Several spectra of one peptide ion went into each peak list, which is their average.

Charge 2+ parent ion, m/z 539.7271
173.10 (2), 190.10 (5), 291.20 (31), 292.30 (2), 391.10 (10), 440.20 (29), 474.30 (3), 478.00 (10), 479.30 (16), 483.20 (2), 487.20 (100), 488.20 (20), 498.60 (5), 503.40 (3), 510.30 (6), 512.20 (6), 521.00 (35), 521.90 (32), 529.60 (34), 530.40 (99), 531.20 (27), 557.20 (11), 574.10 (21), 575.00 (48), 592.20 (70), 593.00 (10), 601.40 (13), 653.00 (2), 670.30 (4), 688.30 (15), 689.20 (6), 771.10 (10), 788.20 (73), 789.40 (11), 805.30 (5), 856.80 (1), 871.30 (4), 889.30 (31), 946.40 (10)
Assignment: GM(+15.99)GESNPVTGN
Estimated probability: 99%
Monoisotopic mass: 1077.4397 Da; Backbone bonds with an ion: 7 of 10; Protein's organism: Escherichia coli
Fragment matches:
173.10 2 y2-NH3
190.10 5 y2
291.20 31 y3
292.30 2 ?
391.10 10 b4
440.20 29 ?
474.30 3 ?
478.00 10 b5
479.30 16 ?
483.20 2 ?
487.20 100 y5
488.20 20 y5+i
498.60 5 ?
503.40 3 ?
510.30 6 ?
512.20 6 ?
521.00 35 ?
521.90 32 ?
529.60 34 ?
530.40 99 p-H2O(2+)
531.20 27 ?
557.20 11 ?
574.10 21 b6-H2O
575.00 48 ?
592.20 70 b6
593.00 10 ?
601.40 13 y6
653.00 2 ?
670.30 4 y7-H2O
688.30 15 y7
689.20 6 b7
771.10 10 ?
788.20 73 b8
789.40 11 ?
805.30 5 ?
856.80 1 ?
871.30 4 b9-H2O
889.30 31 b9
946.40 10 b10

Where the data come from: organism=Escherichia coli. Fragmentation = CID. MS2 resolution: low (0.5 m/z tolerance).